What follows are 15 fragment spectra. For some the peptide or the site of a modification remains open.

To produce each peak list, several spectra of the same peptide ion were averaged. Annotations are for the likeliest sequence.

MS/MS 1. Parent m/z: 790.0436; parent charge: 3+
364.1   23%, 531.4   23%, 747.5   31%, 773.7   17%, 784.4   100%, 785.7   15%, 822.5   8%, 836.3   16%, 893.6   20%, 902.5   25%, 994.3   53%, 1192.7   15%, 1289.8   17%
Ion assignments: precursor-H2O+++ 784.4, y19++ 994.3, y21+++ 747.5, b9-H2O++ 531.4, b3-H2O+ 364.1, y9+ 893.6, y13+ 1289.8, b14++ 773.7, y16++ 836.3, y12+ 1192.7, y8+ 822.5
What it could be:
- EDHQTSRPQPPSDAVSGEFGVK [0.90]

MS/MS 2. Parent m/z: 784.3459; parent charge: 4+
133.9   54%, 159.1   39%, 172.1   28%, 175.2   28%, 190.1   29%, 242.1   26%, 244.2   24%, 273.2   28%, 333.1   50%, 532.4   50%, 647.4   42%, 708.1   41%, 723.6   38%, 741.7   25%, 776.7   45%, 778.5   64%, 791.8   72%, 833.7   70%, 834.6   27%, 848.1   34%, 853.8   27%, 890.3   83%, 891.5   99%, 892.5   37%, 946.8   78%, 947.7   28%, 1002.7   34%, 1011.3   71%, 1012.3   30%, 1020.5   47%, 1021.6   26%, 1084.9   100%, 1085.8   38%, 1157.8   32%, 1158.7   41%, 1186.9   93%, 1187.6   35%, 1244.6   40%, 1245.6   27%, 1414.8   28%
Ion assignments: y18++ 1084.9, y7+ 891.5, y15++ 890.3, y16++ 946.8, y17++ 1011.3, y14++ 833.7, y6+ 778.5, b3+ 333.1, y4+ 532.4, y8+ 1020.5, y13++ 776.7, y5+ 647.4, y12++ 708.1, y19++ 1158.7, y10+ 1244.6, Imm-W 159.1, y7+ isotope 892.5, y1+ 175.2, y12+ 1414.8, y21+++ 853.8, y10+ isotope 1245.6, y8+ isotope 1021.6
What it could be:
- DGC(cam)ENWGFFELLN(deam)HGISHELMDEVER [0.95]

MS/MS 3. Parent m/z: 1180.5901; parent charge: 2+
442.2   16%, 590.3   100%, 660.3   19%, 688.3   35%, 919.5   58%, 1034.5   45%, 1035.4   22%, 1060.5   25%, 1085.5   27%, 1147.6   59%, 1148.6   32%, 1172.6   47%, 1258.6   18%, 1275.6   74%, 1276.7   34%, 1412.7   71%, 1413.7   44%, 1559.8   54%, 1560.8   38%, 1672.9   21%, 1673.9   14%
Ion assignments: y6+ 590.3, y12+ 1275.6, y13+ 1412.7, y11+ 1147.6, y9+ 919.5, y14+ 1559.8, precursor-NH3++ 1172.6, y10+ 1034.5, y13+ isotope 1413.7, y14+ isotope 1560.8, b7+ 688.3, y12+ isotope 1276.7, y11+ isotope 1148.6, b10+ 1085.5, y10+ isotope 1035.4, y15+ 1672.9, a7+ 660.3, y12-NH3+ 1258.6, y15+ isotope 1673.9
What it could be:
- ESGLSDVIFHQLDITDAASVSR [0.90]

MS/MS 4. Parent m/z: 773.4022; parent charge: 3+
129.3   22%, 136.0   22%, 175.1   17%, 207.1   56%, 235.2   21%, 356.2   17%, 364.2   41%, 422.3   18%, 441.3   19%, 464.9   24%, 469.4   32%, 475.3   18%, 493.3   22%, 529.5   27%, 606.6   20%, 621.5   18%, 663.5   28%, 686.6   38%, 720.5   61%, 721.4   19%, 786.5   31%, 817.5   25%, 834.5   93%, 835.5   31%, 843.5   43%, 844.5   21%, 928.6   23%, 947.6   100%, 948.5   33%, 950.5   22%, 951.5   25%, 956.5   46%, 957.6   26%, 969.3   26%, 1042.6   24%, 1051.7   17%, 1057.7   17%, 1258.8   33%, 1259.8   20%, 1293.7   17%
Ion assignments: y9+ 947.6, y8+ 834.5, y7+ 720.5, b10+ 956.5, b9+ 843.5, y3+ 364.2, b14++ 686.6, b13+ 1258.8, y9+ isotope 948.5, b5+ 469.4, y8+ isotope 835.5, b8+ 786.5, y6+ 663.5, b11++ 529.5, b10+ isotope 957.6, b20-H2O++ 969.3, y8-NH3+ 817.5, y10-H2O+ 1042.6, a10+ 928.6, y4+ 493.3, b5++ 235.2, b9+ isotope 844.5, y5+ or b7-NH3+ 606.6, b13+ isotope 1259.8, y7+ isotope 721.4, a5+ 441.3, b9++ 422.3, y4-H2O+ 475.3, b11+ 1057.7, b4+ 356.2
What it could be:
- AAGRLPGYGLTSNIINGGLEC(cam)GK [0.99]

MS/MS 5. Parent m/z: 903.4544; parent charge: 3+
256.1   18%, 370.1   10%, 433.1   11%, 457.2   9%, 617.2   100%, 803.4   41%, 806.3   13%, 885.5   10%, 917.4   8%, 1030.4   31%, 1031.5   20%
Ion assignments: y6+ 617.2, y8+ 803.4, y10+ 1030.4, y10+ isotope 1031.5, b3+ 256.1, y4+ 433.1
What it could be:
- ALAAQEAAGSGPPGQGTTINIADPSANTK [0.60]

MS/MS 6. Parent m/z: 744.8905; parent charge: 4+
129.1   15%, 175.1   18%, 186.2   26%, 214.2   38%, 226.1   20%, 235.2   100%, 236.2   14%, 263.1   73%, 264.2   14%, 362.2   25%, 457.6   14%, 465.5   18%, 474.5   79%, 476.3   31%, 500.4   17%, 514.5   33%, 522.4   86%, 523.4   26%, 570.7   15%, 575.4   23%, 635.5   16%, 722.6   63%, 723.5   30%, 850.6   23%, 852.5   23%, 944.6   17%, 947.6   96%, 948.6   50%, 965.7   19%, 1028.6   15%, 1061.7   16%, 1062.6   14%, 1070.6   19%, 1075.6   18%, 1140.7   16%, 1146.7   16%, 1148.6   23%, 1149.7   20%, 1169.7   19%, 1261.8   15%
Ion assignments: a2+ 235.2, y8+ 947.6, y4+ 522.4, y8++ or b9++ 474.5, b2+ 263.1, y6+ 722.6, y8+ isotope 948.6, b4+ 476.3, y6+ isotope 723.5, y4+ isotope 523.4, b3+ 362.2, y7+ 850.6, b5+ 575.4, y10+ 1149.7, a11+ 1075.6, y1+ 175.1, y5+ 635.5, y9+ 1062.6
What it could be:
- DFVNVAGPM(ox)GVTHFLILSN(deam)PQSLPHLR [0.70]
- DFVNVAGPM(ox)GVTHFLILSNPQ(deam)SLPHLR [0.20]
- DFVN(deam)VAGPM(ox)GVTHFLILSNPQSLPHLR [0.10]

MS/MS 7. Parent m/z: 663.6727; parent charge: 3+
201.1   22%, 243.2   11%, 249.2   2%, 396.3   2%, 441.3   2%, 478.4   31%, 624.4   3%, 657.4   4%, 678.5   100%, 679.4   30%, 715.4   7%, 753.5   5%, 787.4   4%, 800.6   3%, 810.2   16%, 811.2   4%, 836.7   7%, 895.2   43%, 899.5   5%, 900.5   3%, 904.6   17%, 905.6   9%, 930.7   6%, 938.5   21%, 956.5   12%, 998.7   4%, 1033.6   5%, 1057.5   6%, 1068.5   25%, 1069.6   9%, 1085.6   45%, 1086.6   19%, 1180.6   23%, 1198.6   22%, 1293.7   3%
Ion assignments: y6+ 678.5, b11+ 1085.6, y17++ 895.2, y4+ 478.4, y6+ isotope 679.4, b11-NH3+ 1068.5, b12-H2O+ 1180.6, b2+ 201.1, b12+ 1198.6, b10-H2O+ 938.5, b11+ isotope 1086.6, y8+ 904.6, y15++ 810.2, b10+ 956.5, b11-NH3+ isotope 1069.6, y8+ isotope 905.6, y16-H2O++ 836.7, y18++ 930.7, a11+ 1057.5, y9+ 1033.6, b7-H2O+ 753.5, b13-H2O+ 1293.7, b6-H2O+ 624.4
What it could be:
- EAVADREGGAELLEAVGFR [0.90]

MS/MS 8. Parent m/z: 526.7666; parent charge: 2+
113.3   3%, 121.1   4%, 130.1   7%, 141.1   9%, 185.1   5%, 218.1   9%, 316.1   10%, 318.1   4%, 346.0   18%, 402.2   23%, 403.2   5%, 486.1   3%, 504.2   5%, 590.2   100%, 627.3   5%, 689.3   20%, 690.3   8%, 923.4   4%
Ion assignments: y6+ 590.2, y4+ 402.2, y7+ 689.3, b3-H2O+ 346.0, y2+ 218.1, y7+ isotope 690.3, y1-NH3+ 130.1, y4+ isotope 403.2, y9+ 923.4, y5-NH3+ 486.1
What it could be:
- EFSVSTSPAK [0.99]

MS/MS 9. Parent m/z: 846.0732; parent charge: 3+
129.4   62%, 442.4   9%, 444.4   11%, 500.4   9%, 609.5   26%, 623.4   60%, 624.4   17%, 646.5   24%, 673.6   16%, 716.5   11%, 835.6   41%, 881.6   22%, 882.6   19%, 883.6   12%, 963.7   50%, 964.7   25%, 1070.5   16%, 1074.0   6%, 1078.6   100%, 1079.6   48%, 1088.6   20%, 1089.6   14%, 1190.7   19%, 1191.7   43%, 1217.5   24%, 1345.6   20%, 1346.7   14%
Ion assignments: y10+ 1078.6, y5+ 623.4, y9+ 963.7, y10+ isotope 1079.6, y11+ 1191.7, y7+ 835.6, b12++ 609.5, y9+ isotope 964.7, b12+ 1217.5, b11+ 1088.6, b13+ 1345.6, y5+ isotope 624.4, b13++ 673.6, b11-H2O+ 1070.5, b13+ isotope 1346.7, b11+ isotope 1089.6, b8+ 716.5, b21++ 1074.0
What it could be:
- AKTDADGGEENEQIDGALVFSIEK [0.90]

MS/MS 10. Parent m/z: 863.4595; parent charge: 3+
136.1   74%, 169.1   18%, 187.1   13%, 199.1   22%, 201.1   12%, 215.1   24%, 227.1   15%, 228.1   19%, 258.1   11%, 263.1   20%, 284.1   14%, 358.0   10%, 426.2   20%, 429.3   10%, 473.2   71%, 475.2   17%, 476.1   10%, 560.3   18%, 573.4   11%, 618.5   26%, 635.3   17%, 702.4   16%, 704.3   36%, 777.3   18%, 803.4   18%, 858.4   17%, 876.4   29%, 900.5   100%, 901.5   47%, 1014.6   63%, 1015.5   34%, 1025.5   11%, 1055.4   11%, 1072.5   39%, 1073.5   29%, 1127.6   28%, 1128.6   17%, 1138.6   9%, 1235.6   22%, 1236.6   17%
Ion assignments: y8+ 900.5, Imm-Y 136.1, y9+ 1014.6, y8+ isotope 901.5, b10+ 1072.5, y9+ isotope 1015.5, b10+ isotope 1073.5, b8+ 876.4, y10+ 1127.6, b11++ 618.5, b11+ 1235.6, y7+ 803.4, y4+ 475.2, b8-H2O+ 858.4, b11+ isotope 1236.6, y10+ isotope 1128.6, y6+ 702.4, y2-NH3+ 258.1, b10-NH3+ 1055.4
What it could be:
- ALM(ox)DVNESPVYLLLNPTINLSQK [0.90]

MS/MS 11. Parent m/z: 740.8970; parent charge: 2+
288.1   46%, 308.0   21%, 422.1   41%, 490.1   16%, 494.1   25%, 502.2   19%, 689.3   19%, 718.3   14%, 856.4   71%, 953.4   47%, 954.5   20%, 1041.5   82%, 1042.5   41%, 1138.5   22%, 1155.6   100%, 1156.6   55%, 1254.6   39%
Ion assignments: y11+ 1155.6, y10+ 1041.5, y8+ 856.4, y11+ isotope 1156.6, y9-NH3+ or a10+ 953.4, y2+ 288.1, b4-H2O+ 422.1, y10+ isotope 1042.5, y12+ 1254.6, b5-NH3+ 494.1, y11-NH3+ 1138.5, b3-H2O+ 308.0
What it could be:
- EPVNANQNGGIVIR [0.90]

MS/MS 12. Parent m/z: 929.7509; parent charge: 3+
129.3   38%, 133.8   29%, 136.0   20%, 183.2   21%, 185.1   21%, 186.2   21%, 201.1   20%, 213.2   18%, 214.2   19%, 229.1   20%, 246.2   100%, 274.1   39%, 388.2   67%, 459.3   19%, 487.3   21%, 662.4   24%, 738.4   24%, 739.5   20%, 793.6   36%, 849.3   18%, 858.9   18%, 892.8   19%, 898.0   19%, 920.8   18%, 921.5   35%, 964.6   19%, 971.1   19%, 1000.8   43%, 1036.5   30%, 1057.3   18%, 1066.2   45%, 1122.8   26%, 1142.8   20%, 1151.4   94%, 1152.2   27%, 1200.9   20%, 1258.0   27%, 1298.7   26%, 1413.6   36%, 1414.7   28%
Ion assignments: a2+ 246.2, y20++ 1151.4, b3+ 388.2, y18++ 1066.2, y17++ 1000.8, b2+ 274.1, y6+ 793.6, y11+ 1413.6, y8+ 1036.5, y11+ isotope 1414.7, y22++ 1258.0, y10+ 1298.7, y19++ 1122.8, y5+ 662.4, b4+ 487.3, y21++ 1200.9, a4+ 459.3, y15++ 892.8, y14++ 849.3
What it could be:
- C(cam)INVGLMSQSGQVDFDQDMTEREK [0.99]

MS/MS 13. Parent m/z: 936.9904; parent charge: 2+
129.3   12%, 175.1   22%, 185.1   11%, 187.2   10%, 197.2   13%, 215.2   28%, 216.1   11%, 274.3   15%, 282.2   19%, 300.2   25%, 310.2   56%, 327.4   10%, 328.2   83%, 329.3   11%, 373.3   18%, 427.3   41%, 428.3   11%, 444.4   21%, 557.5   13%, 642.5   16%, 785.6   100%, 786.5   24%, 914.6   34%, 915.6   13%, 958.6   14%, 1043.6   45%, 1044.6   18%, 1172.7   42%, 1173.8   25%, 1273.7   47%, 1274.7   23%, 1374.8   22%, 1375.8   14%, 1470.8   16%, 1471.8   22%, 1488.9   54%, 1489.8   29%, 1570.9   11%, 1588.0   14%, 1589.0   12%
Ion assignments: y7+ 785.6, y13+ 1488.9, y11+ 1273.7, y9+ 1043.6, y10+ 1172.7, y4-NH3+ 427.3, y8+ 914.6, y13+ isotope 1489.8, y10+ isotope 1173.8, y7+ isotope 786.5, y11+ isotope 1274.7, y12+ 1374.8, y1+ 175.1, y13-NH3+ 1471.8, y4+ 444.4, y3+ 373.3, y9+ isotope 1044.6, y13-H2O+ 1470.8, y2+ 274.3, y14+ 1588.0, y12+ isotope 1375.8, y8+ isotope 915.6, y5+ 557.5, y14+ isotope 1589.0, y14-NH3+ 1570.9, y4-NH3+ isotope 428.3
What it could be:
- ATIVNTTEEEPMLAVVR [0.99]

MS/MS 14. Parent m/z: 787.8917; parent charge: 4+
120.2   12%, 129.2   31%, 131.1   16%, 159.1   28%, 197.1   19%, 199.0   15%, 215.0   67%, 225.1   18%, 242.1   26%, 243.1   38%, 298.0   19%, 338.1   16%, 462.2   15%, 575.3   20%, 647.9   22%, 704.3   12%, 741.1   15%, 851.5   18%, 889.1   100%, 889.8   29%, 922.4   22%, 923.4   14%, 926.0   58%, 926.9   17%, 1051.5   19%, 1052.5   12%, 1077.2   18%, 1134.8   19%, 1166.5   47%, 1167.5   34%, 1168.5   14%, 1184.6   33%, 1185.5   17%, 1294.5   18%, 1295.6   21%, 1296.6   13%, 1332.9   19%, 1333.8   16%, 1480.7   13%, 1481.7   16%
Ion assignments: y22+++ 889.1, a2+ 215.0, y9+ 1166.5, b2+ 243.1, y9+ isotope 1167.5, Imm-W 159.1, y10++ 647.9, y7+ 922.4, y4+ 575.3, y18++ 1134.8, y8+ 1051.5, y22++ 1332.9, b2-H2O+ 225.1, y10+ 1294.5, y6+ 851.5, y17++ 1077.2, b3-H2O+ 338.1, y11++ 741.1, y3+ 462.2, y7+ isotope 923.4, y11+ 1480.7, y5+ 704.3, y8+ isotope 1052.5, Imm-F 120.2
What it could be:
- EIIQ(deam)PTVVDHASFMVWKDEAFEIWTR [0.99]

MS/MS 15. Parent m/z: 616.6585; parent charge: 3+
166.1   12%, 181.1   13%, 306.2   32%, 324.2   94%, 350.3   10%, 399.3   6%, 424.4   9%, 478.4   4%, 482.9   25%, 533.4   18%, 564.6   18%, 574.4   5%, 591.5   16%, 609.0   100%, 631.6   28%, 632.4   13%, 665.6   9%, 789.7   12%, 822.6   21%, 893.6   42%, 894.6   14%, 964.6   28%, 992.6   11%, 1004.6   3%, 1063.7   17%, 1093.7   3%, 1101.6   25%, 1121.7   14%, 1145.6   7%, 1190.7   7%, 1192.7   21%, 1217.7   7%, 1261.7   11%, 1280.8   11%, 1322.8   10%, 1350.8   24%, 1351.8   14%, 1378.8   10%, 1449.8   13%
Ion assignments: b12++ 609.0, b3+ 324.2, b3-H2O+ 306.2, y11+ 1101.6, y5+ 533.4, b11-H2O++ 564.6, b6+ 591.5, y6+ 632.4, y16-H2O++ 789.7, b11+ 1145.6, b6-NH3+ 574.4, b5+ 478.4, y10+ 1004.6
What it could be:
- DHAGPLRPSVDAVESAVK [0.90]

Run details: Source species: Zea mays. Tandem mass spectra were obtained by HCD. Fragment m/z values are accurate only to about 0.5.